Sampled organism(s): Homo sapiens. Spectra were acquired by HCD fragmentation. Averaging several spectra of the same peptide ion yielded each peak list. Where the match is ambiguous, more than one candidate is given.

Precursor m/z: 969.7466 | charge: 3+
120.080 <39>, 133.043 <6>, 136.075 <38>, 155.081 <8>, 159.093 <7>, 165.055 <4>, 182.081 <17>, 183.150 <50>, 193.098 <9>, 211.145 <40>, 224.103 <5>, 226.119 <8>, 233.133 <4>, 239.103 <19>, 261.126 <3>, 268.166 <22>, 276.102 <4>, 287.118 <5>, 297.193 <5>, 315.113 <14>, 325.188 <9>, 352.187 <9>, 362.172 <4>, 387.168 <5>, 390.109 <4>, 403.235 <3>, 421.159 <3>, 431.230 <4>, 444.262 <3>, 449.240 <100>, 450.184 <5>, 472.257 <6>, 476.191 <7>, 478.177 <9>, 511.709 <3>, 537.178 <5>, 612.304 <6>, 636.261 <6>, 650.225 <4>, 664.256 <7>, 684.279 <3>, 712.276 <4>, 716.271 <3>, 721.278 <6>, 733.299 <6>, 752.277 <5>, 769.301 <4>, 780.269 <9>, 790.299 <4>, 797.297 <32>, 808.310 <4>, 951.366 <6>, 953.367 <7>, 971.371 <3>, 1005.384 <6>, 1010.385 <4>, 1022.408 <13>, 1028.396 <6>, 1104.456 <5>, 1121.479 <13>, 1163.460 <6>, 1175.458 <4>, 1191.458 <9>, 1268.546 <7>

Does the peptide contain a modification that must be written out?
Yes. To report: oxidation on M1, carbamidomethylation on C3 and carbamidomethylation on C14.

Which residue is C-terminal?
Tyrosine, written Y.

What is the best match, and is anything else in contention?
M[+15.9949]LC[+57.0215]DNFPGAVFPGC[+57.0215]YWGSYGYPLGY
Confidence in the match: confident

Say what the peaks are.
- 120.080: Imm-F
- 133.043: Imm-C(cam)
- 136.075: Imm-Y
- 155.081: PG internal
- 159.093: Imm-W
- 182.081: y1
- 183.150: PL-CO internal
- 211.145: PL internal
- 226.119: PGA internal
- 233.133: a2
- 239.103: y2
- 261.126: b2
- 268.166: PLG internal
- 315.113: PGC[+57.0215] internal
- 325.188: PGAV internal
- 352.187: y3
- 390.109: C[+57.0215]DN internal
- 421.159: b3
- 431.230: y4-H2O
- 449.240: y4
- 472.257: PGAVF internal
- 478.177: PGC[+57.0215]Y internal
- 537.178: C[+57.0215]DNF internal
- 612.304: y5
- 650.225: b5
- 664.256: PGC[+57.0215]YW internal
- 721.278: PGC[+57.0215]YWG internal
- 733.299: b6-CH4SO
- 769.301: a6
- 780.269: b6-NH3
- 797.297: b6
- 951.366: b8
- 1005.384: b9-NH3
- 1022.408: b9
- 1104.456: b10-NH3
- 1121.479: b10
- 1268.546: b11

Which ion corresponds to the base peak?
Ion: y4. m/z: 449.240. Corresponds to the last 4 residues (PLGY), charge 1+.